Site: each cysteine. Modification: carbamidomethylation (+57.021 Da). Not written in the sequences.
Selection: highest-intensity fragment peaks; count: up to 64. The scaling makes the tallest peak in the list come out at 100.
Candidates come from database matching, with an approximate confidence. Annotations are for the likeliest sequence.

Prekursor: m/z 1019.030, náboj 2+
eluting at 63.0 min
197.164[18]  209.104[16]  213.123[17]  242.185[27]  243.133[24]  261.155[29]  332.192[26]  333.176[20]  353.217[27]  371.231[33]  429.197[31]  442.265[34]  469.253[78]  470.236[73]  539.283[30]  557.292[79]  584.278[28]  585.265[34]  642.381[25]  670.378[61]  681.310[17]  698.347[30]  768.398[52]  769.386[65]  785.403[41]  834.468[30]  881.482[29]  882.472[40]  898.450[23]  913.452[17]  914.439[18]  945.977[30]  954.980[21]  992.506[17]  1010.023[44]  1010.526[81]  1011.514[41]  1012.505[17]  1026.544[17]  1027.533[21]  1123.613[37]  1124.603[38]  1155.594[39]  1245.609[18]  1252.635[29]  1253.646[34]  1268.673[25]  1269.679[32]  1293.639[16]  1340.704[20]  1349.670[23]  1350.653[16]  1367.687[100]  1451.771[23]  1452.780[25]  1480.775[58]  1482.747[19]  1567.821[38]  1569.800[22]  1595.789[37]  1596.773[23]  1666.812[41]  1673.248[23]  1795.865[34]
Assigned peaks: y3+ +AN(+0.98)K 333.18, y4+ +H 470.24, y5+ +D 585.27, y6+ +L 698.35, y7+ +A 769.39, y8+ +I 882.47, y9+ +E 1011.51, y10+ +L 1124.60, y11+ +E 1253.65, y12+ +N 1367.69, y13+ +I 1480.78, y14+ +D 1595.79, y15+ +A 1666.81, y16+ +E 1795.87, y16++ 898.45, y17++ +L 954.98, b2+ +KL 242.19, b3+ +E 371.23, b4+ +A 442.27, b5+ +D 557.29, b6+ +I 670.38, b8+ +NE 913.45, b9+ +L 1026.54, b10+ +E 1155.59, b11+ +I 1268.67, b13+ +AL 1452.78, b14+ +D 1567.82, b17++ +HAN(+0.98) 945.98, y6-NH3+ 681.31, y12-H2O+ 1349.67, y12-NH3+ 1350.65, b3-H2O+ 353.22, b5-H2O+ 539.28, a6+ 642.38, prec-H2O++ 1010.02, prec-NH3++ 1010.53, int. HA 209.10, int. LE 243.13, int. LEAD 429.20, b11+ isotope 1269.68
Candidate: KLEADINELEIALDHAN(+0.98)K
Probability correct: 55%

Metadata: Source species: Drosophila melanogaster. Conditions of this sample: material: flight muscle. Proteins were proteolysed with trypsin. Fragment spectra were generated by HCD and measured on Q Exactive HF.